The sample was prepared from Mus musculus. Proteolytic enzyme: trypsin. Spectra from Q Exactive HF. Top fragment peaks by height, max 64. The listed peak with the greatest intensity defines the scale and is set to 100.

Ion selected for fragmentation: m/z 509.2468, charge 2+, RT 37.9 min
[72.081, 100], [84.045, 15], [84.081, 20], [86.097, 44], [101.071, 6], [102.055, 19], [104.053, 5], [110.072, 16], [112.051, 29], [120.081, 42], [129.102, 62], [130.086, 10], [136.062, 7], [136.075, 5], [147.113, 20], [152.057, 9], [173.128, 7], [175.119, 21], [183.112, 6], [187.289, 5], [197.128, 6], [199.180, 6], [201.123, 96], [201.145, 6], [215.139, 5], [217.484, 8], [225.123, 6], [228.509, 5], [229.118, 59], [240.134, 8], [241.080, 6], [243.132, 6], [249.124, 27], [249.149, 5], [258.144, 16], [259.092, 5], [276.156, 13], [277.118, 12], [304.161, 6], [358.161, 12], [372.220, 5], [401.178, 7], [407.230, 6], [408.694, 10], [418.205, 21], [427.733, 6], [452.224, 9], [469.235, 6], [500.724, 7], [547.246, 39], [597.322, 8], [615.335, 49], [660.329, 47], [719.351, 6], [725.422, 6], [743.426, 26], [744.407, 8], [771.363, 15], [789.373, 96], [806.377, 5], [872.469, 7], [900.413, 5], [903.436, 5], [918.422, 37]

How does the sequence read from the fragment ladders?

The precursor at m/z 509.2468 with charge 2+ has a neutral mass of 1016.479 Da.

Reading the y ions from the C-terminus, with water plus a proton (19.018) as the start:
y1 175.119: +156.101 = R
y2 304.161: +129.042 = E
y3 418.205: +114.044 = N
y4 547.246: +129.041 = E
y5 660.329: +113.083 = L/I
y6 789.373: +129.044 = E
y7 918.422: +129.049 = E
The whole peptide (MH+) lies 99.06 above the last y ion, matching V

b series (read from the N-terminus; start 1.007, a proton):
b2 229.118: +228.111 = perhaps D + L/I, or E + V, or M + P (order unknown)
b3 358.161: +129.043 = E

The spectrum is assigned to VEELENER, calculated mass 1016.477 Da. Caveat: nothing in these steps tells L from I.

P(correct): 99%
Peak identities: y1 = 175.12; y2 = 304.16; y3 = 418.21; y4 = 547.25; y5 = 660.33; y6 = 789.37; y7 = 918.42; b2 = 229.12; b3 = 358.16; y3-NH3 = 401.18; y6-H2O = 771.36; y7-H2O = 900.41; a2 = 201.12; internal-EL-CO = 215.14; internal-EL-H2O = 225.12; internal-EE-H2O = 241.08; internal-EL = 243.13; internal-EE = 259.09; V immonium = 72.08; E-H2O immonium = 84.05; L/I immonium = 86.10; E immonium = 102.06